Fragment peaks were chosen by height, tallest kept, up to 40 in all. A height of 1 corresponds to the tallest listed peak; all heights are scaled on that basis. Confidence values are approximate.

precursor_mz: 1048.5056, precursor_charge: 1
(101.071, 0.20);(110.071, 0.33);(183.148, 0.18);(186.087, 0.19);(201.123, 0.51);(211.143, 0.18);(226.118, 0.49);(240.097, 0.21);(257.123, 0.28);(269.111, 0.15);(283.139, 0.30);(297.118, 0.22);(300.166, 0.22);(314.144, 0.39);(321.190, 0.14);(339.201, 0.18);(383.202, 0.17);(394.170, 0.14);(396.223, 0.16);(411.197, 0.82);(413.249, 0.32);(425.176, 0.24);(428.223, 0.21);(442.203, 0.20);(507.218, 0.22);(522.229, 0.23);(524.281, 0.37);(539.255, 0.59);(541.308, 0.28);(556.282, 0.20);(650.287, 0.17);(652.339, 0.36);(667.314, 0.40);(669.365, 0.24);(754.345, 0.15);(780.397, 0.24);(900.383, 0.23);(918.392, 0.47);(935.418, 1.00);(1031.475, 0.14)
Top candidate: IPQGQQQSY
Certainty: near certain, 99%
Other possibilities: none in contention
Modifications: none | Molecular formula: C45H69N13O16 | Calculated mass: 1047.4985 Da | Intensity explained: 56% | Cleavages seen: 7 of 8 | Protein: Transcriptional regulator QRICH1 (QRICH1, Q2TAL8) | Precursor neutral mass: 1047.498 Da | Order taken from the database: S8-Y9
Marked peaks: 269.111 -> y2 | 935.418 -> y8 | 211.143 -> b2 | 339.201 -> b3 | 396.223 -> b4 | 524.281 -> b5 | 652.339 -> b6 | 780.397 -> b7 | 507.218 -> y4-H2O | 918.392 -> y8-NH3 | 183.148 -> a2 | 1031.475 -> precursor-NH3 | 283.139 -> internal PQG | 314.144 -> internal QGQ | 411.197 -> internal PQGQ | 442.203 -> internal QGQQ | 539.255 -> internal PQGQQ | 667.314 -> internal PQGQQQ | 101.071 -> Q immonium

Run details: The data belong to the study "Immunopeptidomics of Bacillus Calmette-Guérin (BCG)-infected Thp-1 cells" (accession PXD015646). PMA-differentiated THP-1 cells infected with BCG-GFP; lysis, immunoprecipitation with W6/32 (HLA class I), acid elution, RP-HPLC cleanup into two pooled fractions (odd/even); nanoLC-MS/MS on Orbitrap Fusion Lumos, HCD, searched with no enzyme specificity. Sample details: organism: Homo sapiens infected with Mycobacterium bovis BCG; strain: THP-1; material: macrophage-like cells (PMA-differentiated); treatment: infection with BCG-GFP; extract: HLA class I-bound peptides (W6/32 immunoprecipitation); fraction: pooled even HPLC fractions. No enzymatic digestion preceded the measurement of these peptides. The instrument used was Orbitrap Fusion Lumos.